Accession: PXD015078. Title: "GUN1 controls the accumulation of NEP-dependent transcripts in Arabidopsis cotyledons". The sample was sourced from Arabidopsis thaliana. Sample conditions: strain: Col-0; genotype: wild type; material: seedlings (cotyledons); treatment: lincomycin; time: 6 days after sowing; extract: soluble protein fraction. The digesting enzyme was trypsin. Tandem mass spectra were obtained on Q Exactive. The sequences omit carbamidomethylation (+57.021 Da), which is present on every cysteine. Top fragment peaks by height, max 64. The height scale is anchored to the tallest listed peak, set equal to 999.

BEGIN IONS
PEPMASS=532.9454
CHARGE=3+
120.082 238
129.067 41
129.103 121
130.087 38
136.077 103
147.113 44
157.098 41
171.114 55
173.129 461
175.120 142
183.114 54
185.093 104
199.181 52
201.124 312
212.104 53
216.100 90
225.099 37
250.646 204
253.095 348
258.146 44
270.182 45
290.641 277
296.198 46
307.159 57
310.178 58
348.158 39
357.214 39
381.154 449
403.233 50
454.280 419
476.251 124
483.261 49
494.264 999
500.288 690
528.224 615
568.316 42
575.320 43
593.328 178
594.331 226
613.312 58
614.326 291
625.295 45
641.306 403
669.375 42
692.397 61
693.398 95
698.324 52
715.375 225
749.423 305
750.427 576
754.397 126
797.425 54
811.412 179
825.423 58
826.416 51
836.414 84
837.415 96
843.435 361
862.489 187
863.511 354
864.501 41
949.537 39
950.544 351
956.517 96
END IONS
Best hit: DHQFILGATNPS[+27.9949]LR, 90%
Theoretical neutral mass: 1595.8056 Da
Bond coverage: 11 of 13
Observed mass: 1595.814 Da
Peak assignments: y1 at 175.120, y3 at 403.233, y4 at 500.288, y4^2 at 250.646, y5 at 614.326, y6 at 715.375, y8 at 843.435, y9 at 956.517, b2 at 253.095, b3 at 381.154, b4 at 528.224, b5 at 641.306, b6 at 754.397, b7 at 811.412, y4-17 at 483.261, y8-18 at 825.423, y8-17 at 826.416, a2 at 225.099, a5 at 613.312, int. GA at 129.067, int. LG at 171.114, int. NP at 212.104, int. TN at 216.100, immonium F at 120.082